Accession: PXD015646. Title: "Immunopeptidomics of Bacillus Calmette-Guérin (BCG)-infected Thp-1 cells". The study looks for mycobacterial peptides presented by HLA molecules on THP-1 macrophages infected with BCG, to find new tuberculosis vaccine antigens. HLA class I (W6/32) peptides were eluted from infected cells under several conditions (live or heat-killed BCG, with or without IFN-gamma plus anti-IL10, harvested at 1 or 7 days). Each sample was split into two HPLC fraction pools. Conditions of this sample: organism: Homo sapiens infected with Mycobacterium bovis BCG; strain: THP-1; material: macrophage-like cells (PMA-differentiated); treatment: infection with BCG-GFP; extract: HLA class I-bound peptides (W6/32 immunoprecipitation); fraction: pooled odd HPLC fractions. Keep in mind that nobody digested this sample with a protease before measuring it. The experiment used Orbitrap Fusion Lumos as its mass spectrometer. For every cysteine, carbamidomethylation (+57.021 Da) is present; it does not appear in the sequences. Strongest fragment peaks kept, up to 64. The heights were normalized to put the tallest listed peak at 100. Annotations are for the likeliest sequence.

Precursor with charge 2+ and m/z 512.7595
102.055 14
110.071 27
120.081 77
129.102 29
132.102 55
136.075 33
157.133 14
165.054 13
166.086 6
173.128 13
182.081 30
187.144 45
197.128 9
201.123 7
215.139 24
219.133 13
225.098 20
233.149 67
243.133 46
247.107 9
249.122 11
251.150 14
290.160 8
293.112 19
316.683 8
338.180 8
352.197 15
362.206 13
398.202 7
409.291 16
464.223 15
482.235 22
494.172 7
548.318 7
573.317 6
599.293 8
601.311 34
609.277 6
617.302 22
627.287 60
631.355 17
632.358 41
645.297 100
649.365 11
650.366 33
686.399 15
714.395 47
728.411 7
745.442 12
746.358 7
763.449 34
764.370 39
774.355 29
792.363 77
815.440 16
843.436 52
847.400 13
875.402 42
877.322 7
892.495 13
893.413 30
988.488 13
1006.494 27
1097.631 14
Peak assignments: 110.071 imm. H, 120.081 imm. F, 132.102 y1, 136.075 imm. Y, 173.128 int(SI-CO), 201.123 int(SI), 215.139 y2-H2O, 225.098 b2, 233.149 y2, 249.122 int(FT), 338.180 b3, 362.206 y3-H2O, 464.223 b5-H2O, 482.235 b5, 617.302 a6, 627.287 b6-H2O, 645.297 b6, 764.370 a7, 774.355 b7-H2O, 792.363 b7, 875.402 b8-H2O, 893.413 b8
Top candidate: HSIGSYFTL
Confidence: confident, 99%
Modifications: none
Chemical formula: C48H69N11O14
Calculated mass: 1023.5025 Da
Precursor mass error: +1.9 ppm
Order taken from the database: H1-S2, G4-S5